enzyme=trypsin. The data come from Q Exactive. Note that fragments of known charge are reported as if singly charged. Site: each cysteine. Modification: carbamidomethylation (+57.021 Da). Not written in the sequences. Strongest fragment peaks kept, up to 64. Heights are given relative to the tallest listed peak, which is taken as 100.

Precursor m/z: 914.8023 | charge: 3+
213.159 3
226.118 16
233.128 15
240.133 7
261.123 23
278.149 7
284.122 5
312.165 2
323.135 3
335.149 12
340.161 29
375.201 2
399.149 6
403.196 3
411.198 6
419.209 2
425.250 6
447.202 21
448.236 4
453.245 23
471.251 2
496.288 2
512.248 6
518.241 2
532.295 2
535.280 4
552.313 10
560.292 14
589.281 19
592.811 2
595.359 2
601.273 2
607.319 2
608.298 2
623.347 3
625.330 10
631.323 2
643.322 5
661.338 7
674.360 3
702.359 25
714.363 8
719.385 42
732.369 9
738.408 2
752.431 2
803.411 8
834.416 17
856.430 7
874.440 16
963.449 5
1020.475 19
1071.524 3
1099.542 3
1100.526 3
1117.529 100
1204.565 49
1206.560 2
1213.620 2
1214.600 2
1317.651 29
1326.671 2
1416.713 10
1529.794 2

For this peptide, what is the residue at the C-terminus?
Arginine, R.

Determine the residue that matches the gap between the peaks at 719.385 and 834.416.
Measured gap 115.031 versus residue mass 115.027: a match to aspartate (D).

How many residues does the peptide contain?
Residues: 25.

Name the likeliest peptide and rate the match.
AAPYWITAPQNLVLSPGEDGTLICR
Assignment confidence: near certain, 99%

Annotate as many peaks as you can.
int. LV	213.16
int. PQ	226.12
int. PY-CO	233.13
b3	240.13
int. PY	261.12
int. PGE	284.12
y2	335.15
int. PQN	340.16
a4	375.20
int. PGED	399.15
b4	403.20
int. APQN	411.20
int. PYW	447.20
y3	448.24
int. PQNL	453.25
int. APYW	518.24
int. PQNLV	552.31
b5	589.28
a6	674.36
b6	702.36
y6	719.39
int. PYWITA	732.37
b7	803.41
y7	834.42
b8-H2O	856.43
b8	874.44
y8	963.45
y9	1020.48
b10	1099.54
y10	1117.53
y11	1204.57
b11	1213.62
y12	1317.65
b12	1326.67
y13	1416.71
y14	1529.79